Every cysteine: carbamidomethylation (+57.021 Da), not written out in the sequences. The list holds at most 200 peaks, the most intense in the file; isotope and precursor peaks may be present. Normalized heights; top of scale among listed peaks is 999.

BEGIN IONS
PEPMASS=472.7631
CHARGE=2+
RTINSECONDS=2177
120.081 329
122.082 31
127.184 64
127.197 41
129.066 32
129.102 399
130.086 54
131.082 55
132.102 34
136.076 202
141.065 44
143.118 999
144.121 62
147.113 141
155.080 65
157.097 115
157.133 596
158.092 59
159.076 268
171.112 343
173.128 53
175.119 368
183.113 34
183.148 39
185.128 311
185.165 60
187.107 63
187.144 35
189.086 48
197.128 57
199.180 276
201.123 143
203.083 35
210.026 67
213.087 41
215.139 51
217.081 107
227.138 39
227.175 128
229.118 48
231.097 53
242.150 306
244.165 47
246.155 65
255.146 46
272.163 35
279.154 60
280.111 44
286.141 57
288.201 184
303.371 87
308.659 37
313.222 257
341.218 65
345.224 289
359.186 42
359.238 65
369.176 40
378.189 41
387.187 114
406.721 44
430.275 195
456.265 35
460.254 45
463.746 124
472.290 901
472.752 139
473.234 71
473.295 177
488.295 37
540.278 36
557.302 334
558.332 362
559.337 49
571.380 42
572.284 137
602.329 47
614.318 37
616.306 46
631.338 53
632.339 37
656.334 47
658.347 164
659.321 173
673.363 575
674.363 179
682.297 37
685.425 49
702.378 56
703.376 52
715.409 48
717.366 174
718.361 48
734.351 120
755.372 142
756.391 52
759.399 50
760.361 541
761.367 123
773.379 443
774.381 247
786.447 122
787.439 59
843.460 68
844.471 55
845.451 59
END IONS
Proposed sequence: TGLDQAIAR (very strong)
Modified residues: none; Formula: C39H69N13O14; Organism: Stylophora pistillata; Observed mass: 943.512 Da
Fragment ions: 131.082: a2+ | 141.065: b2-H2O+ | 158.092: y1-NH3+ | 159.076: b2+ | 175.119: y1+ | 244.165: a3+ | 246.155: y2+ | 272.163: b3+ | 359.238: y3+ | 369.176: b4-H2O+ | 387.187: b4+ | 430.275: y4+ | 558.332: y5+ | 559.337: y5+ isotope | 656.334: y6-NH3+ | 673.363: y6+ | 674.363: y6+ isotope | 786.447: y7+ | 843.460: y8+ | 844.471: y8+ isotope
Probably co-isolated: GIDTPDGLR (2+, m/z 472.25): 171.112: b2+ | 286.141: b3+ | 288.201: y2+ | 345.224: y3+ | 460.254: y4+ | 557.302: y5+ | 658.347: y6+ | 773.379: y7+

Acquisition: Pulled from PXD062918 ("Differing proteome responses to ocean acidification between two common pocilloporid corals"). The biological material was derived from Stylophora pistillata. The study asks how two pocilloporid corals, Stylophora pistillata and Pocillopora damicornis, adjust their proteomes to ocean acidification. Colonies were kept for about two months in seawater at control (~480 ppm), moderate (~940 ppm) or high (~2800 ppm) pCO2, and whole-body tissue was analysed by label-free quantitative proteomics with three or more replicates per species and treatment. Conditions of this sample: material: whole body tissue; treatment: seawater pCO2 ~480 ppm (control); time: 62 days; medium: seawater at 28 C; method: Q Exactive HF, label-free. Protein digestion was performed with trypsin. Peptides were fragmented with HCD.